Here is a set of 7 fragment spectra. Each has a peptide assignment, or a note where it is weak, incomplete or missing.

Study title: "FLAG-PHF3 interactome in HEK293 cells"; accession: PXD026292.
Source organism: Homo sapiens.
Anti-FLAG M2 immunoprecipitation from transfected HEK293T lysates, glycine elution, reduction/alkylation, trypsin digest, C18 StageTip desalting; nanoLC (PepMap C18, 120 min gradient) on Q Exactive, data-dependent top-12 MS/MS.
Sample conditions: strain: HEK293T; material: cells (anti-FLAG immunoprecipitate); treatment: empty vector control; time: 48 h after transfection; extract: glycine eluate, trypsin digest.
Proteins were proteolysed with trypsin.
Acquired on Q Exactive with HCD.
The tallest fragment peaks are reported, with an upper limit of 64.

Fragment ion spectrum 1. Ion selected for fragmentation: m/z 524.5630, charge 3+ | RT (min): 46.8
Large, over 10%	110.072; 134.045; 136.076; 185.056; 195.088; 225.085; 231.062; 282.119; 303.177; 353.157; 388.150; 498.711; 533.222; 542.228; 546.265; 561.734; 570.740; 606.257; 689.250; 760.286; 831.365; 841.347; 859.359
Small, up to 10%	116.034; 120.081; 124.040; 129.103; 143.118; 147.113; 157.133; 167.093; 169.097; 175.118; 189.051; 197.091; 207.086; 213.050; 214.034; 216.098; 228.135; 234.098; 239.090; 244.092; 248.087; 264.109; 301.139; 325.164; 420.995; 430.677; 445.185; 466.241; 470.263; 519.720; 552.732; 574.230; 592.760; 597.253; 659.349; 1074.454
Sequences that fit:
* HGSYEDAVHSGALND (confidence 0.99)
Labelled peaks: 110.072 (imm(H)), 561.734 (b11-H2O²⁺), 859.359 (b8), 570.740 (b11²⁺), 760.286 (b7), 195.088 (b2), 134.045 (y1), 606.257 (b12²⁺), 136.076 (imm(Y)), 831.365 (a8), 498.711 (b9²⁺), 353.157 (internal HSGA), 689.250 (b6), 282.119 (b3), 542.228 (b10²⁺), 841.347 (b8-H2O), 231.062 (y2-NH3), 533.222 (b10-H2O²⁺), 248.087 (y2), 445.185 (b4), 597.253 (b12-H2O²⁺), 264.109 (b3-H2O), 574.230 (b5), 116.034 (y1-H2O), 228.135 (internal LN), 167.093 (a2), 216.098 (internal SGA)

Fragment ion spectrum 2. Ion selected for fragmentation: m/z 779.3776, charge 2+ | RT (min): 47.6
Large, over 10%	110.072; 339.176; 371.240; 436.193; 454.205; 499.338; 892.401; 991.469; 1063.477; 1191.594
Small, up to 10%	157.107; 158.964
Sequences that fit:
* ASAHSIVEC(+45.99)DPVRK (confidence 0.90)
Labelled peaks: 499.338 (y4), 110.072 (imm(H)), 991.469 (y8), 1191.594 (y10), 892.401 (y7), 436.193 (b5-H2O), 454.205 (b5)

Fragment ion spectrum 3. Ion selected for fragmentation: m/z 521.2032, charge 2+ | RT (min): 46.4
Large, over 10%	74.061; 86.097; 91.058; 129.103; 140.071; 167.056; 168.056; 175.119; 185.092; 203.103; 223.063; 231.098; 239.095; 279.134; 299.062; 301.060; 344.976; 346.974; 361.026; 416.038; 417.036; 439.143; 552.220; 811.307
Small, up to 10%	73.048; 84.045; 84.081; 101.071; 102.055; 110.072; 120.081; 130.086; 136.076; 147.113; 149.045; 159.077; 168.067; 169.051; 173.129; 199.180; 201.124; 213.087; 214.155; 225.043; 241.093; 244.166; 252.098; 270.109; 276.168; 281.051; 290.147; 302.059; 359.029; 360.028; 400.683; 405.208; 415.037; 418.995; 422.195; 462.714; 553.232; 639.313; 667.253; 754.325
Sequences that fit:
* TEGSDLC(+45.99)DR (confidence 0.99)
Labelled peaks: 203.103 (a2), 811.307 (y7), 86.097 (imm(L/I)), 74.061 (a1), 175.119 (y1), 231.098 (b2), 439.143 (y3), 102.055 (imm(E)), 84.045 (imm(E-H2O)), 213.087 (b2-H2O), 667.253 (y5), 270.109 (b3-H2O), 290.147 (y2)

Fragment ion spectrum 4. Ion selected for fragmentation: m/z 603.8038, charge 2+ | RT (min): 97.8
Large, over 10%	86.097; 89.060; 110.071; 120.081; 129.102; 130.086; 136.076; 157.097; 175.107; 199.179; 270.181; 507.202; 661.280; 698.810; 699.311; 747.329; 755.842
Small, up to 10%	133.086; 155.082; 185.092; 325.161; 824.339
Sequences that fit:
* GVLLYGPPGC(+45.99)GK (confidence 0.90)
Labelled peaks: 86.097 (imm(L/I)), 130.086 (y1-NH3), 270.181 (b3), 157.097 (b2), 661.280 (y7), 129.102 (a2), 507.202 (y5), 136.076 (imm(Y)), 155.082 (internal GP), 824.339 (y8)

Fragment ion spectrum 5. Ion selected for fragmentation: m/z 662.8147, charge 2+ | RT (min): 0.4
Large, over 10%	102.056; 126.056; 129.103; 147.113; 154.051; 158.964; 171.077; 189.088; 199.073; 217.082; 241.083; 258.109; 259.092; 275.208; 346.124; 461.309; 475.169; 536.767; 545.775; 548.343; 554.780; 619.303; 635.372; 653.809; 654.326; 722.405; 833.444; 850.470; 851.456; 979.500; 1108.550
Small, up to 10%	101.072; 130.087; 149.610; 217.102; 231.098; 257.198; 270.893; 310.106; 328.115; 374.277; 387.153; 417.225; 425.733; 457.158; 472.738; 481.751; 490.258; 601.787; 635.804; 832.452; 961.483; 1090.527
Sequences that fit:
* SEEEQSSSSVKK (confidence 0.99)
Labelled peaks: 217.082 (b2), 189.088 (a2), 722.405 (y7), 1108.550 (y10), 346.124 (b3), 979.500 (y9), 850.470 (y8), 129.103 (y1-H2O), 147.113 (y1), 241.083 (internal EE-H2O), 275.208 (y2), 259.092 (internal EE), 545.775 (y10-H2O²⁺), 554.780 (y10²⁺), 635.372 (y6), 833.444 (y8-NH3), 653.809 (precursor-H2O²⁺), 475.169 (b4), 548.343 (y5), 102.056 (imm(E)), 461.309 (y4), 199.073 (b2-H2O), 258.109 (internal EQ), 619.303 (y11²⁺), 257.198 (y2-H2O), 328.115 (b3-H2O), 417.225 (y8-NH3²⁺), 130.087 (y1-NH3), 832.452 (y8-H2O), 101.072 (imm(Q)), 457.158 (b4-H2O), 387.153 (internal EEQ), 490.258 (y9²⁺), 1090.527 (y10-H2O), 231.098 (internal EE-CO), 481.751 (y9-NH3²⁺), 425.733 (y8²⁺), 374.277 (y3)

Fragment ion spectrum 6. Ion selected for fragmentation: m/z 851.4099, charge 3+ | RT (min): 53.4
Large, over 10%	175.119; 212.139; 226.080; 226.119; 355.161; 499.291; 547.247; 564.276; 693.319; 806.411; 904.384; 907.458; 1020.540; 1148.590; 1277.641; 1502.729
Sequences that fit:
* KM(+15.99)QQENM(+15.99)KPQEQLTLEPYER (confidence 0.90)
Labelled peaks: 564.276 (y4), 1502.729 (y12), 907.458 (y7), 1020.540 (y8), 1148.590 (y9), 693.319 (y5), 547.247 (y4-NH3), 1277.641 (y10), 806.411 (y6), 355.161 (internal PQE), 175.119 (y1), 226.119 (internal PQ), 212.139 (b2-CH4SO)

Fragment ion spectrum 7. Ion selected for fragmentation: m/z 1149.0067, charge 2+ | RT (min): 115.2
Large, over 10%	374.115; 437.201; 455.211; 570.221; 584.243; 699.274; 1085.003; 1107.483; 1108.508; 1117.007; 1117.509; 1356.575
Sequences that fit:
* (-17.03)-QITEEDLEGKTEEEIEM(+15.99)M(+15.99)K (confidence 0.60)
Labelled peaks: 1117.509 (precursor-CH4SO²⁺ isotope), 1117.007 (precursor-CH4SO²⁺), 1108.508 (b10-H2O), 455.211 (b4), 1356.575 (y11), 699.274 (b6), 570.221 (y4), 1107.483 (y9-CH4SO), 437.201 (b4-H2O)